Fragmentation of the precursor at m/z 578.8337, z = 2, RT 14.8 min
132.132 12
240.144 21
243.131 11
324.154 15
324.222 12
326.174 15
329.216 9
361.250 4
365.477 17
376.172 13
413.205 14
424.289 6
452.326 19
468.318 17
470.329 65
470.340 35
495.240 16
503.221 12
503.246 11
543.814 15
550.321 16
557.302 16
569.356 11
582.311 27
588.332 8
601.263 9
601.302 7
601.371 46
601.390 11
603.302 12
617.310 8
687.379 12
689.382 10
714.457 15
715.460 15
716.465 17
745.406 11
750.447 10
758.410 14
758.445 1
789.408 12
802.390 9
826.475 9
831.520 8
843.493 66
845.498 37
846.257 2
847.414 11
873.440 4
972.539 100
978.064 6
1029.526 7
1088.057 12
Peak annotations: 470.329 -> y4+, 601.371 -> y5+ +M, 714.457 -> y6+ +L, 843.493 -> y7+ +E, 972.539 -> y8+ +E, 826.475 -> y7-NH3+
Candidate: ALEELMPLLK (confidence 99%)
Theoretical neutral mass: 1155.6573 Da; Share of listed intensity explained: 33%; Cleavages seen: 5 of 9; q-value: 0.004; Protein match: Serine/threonine kinase-like domain-containing protein STKLD1 (Stkld1, Q80YS9); Protein positions: 38-47; Species: Mus musculus; Precursor neutral mass: 1155.653 Da

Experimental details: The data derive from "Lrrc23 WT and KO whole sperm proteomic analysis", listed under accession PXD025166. The material is from Mus musculus. Sperm lysed in 6 M urea, methanol-chloroform precipitation, Rapigest, DTT reduction, iodoacetamide alkylation, in-solution trypsin digestion, C18 tip cleanup; nanoLC C18 18-min gradient on timsTOF Pro, positive mode. Sample details: material: sperm; genotype: wild type; extract: urea lysate, trypsin digest. Protease used: trypsin. The data come from timsTOF Pro.